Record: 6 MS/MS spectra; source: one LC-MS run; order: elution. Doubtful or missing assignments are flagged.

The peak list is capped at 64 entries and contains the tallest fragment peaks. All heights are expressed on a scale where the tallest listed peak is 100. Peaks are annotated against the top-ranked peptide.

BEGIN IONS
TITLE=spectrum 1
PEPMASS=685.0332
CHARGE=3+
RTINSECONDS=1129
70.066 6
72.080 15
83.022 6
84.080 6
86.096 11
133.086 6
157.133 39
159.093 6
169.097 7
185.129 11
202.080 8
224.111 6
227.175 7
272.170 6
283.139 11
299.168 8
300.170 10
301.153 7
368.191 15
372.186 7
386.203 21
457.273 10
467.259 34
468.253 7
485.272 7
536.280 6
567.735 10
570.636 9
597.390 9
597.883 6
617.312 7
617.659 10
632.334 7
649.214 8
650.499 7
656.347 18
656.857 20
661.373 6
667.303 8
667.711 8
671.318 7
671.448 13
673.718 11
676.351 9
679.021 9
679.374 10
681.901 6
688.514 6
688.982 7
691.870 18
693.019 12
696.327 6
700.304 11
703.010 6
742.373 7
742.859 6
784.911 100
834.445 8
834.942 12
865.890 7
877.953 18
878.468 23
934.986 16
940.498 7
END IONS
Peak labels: 70.066 [P immonium] | 72.080 [V immonium] | 84.080 [K-NH3 immonium] | 86.096 [L/I immonium] | 157.133 [a2] | 159.093 [W immonium] | 169.097 [int AP] | 185.129 [b2] | 202.080 [int NS] | 283.139 [int NSV-H2O] | 299.168 [b3] | 301.153 [int NSV] | 368.191 [b4-H2O] | 386.203 [b4] | 457.273 [a5] | 467.259 [b5-H2O] | 468.253 [b5-NH3] | 485.272 [b5] | 656.347 [y13++] | 679.021 [parent-H2O+++] | 691.870 [y14++] | 784.911 [y15++] | 834.445 [y16++] | 834.942 [y16++ M+1] | 877.953 [y17++] | 934.986 [y18++]
Top hit: ALNSVWAPQTAITGDGPAKR, probability 90%

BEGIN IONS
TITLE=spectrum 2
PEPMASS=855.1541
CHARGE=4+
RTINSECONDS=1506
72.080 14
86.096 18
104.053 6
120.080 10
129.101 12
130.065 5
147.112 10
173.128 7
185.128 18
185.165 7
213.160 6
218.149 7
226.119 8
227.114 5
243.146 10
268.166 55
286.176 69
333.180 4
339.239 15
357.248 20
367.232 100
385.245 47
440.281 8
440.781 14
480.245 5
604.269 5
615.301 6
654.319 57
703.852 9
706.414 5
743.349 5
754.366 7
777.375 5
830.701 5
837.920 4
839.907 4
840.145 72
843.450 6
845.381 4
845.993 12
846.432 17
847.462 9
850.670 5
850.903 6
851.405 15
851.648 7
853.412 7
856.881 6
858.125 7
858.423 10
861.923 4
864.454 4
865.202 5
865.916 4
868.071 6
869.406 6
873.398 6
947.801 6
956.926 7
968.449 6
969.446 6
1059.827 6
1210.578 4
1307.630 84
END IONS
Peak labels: 72.080 [V immonium] | 86.096 [L/I immonium] | 104.053 [M immonium] | 120.080 [F immonium] | 129.101 [y1-H2O] | 147.112 [y1] | 226.119 [b2-NH3] | 243.146 [b2] | 604.269 [y16+++] | 615.301 [b12-NH3++] | 743.349 [y6] | 850.670 [parent-H2O++++] | 850.903 [parent-NH3++++] | 853.412 [y23+++]
Top hit: NKMNGTLTAVESFLTVHSGPEGMC[Carbamidomethyl]IHDGTWK, probability 45%; or other, probability 55%

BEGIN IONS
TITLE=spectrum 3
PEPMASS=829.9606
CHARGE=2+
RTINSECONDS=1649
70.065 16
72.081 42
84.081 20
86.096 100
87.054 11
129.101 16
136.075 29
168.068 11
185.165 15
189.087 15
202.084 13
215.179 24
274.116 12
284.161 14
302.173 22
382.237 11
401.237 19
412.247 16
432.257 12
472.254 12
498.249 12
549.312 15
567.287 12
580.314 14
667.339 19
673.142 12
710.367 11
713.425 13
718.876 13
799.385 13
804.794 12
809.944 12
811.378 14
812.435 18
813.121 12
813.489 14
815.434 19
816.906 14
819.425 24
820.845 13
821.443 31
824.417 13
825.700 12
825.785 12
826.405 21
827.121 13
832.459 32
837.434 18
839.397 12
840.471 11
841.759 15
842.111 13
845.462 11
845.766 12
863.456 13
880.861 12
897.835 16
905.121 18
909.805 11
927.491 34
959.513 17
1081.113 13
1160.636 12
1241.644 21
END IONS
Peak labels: no assignments
Top hit: no reliable match

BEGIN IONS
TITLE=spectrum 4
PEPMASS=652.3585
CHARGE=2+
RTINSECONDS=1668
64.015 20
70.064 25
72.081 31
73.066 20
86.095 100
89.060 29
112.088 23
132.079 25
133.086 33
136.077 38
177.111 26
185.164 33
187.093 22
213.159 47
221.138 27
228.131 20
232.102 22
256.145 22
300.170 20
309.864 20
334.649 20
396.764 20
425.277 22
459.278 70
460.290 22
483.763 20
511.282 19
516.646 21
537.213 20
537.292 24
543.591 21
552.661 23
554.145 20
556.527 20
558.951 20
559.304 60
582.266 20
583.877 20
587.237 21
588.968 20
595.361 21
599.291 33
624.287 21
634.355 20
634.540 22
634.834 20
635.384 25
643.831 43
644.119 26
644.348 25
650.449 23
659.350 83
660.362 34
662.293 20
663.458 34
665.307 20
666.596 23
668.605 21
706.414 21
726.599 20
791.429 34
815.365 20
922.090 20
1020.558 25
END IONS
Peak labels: no assignments
Top hit: no reliable match

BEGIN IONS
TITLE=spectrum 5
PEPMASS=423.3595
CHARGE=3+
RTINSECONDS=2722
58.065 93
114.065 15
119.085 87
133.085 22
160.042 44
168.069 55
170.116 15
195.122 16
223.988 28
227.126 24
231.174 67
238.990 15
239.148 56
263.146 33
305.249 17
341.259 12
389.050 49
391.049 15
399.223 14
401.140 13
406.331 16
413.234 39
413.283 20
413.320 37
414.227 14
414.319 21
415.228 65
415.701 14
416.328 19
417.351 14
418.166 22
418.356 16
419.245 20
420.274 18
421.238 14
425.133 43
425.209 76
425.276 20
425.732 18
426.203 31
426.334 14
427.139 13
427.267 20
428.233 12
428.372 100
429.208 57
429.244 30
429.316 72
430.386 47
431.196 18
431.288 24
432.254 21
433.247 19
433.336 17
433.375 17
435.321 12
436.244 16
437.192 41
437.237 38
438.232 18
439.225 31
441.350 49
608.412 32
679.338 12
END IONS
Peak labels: no assignments
Top hit: unknown

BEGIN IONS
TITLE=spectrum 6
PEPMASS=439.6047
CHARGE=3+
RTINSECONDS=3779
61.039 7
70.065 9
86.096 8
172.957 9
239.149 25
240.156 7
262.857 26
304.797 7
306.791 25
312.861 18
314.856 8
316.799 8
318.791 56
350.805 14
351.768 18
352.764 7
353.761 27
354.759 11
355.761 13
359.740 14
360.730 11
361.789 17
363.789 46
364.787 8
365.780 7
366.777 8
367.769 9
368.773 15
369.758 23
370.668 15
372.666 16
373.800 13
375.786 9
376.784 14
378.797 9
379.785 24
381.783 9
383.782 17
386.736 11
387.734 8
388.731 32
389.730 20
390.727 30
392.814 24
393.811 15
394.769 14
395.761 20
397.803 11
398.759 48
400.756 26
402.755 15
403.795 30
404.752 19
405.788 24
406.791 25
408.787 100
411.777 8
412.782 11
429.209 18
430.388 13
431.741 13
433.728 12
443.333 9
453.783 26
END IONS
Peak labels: no assignments
Top hit: no confident match

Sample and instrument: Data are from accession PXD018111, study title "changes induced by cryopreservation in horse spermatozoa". Taxon: Equus caballus. The study examines how cryopreservation changes the proteome of stallion spermatozoa. It uses a split-sample design: each ejaculate was divided into a fresh aliquot and a frozen-thawed aliquot. Samples were pooled per stallion before LC-MS/MS proteomics. Sample conditions: material: spermatozoa; method: UHPLC-Q-TOF MS/MS, positive mode. The peptides result from digestion with trypsin. Note that fragmentation was by CID.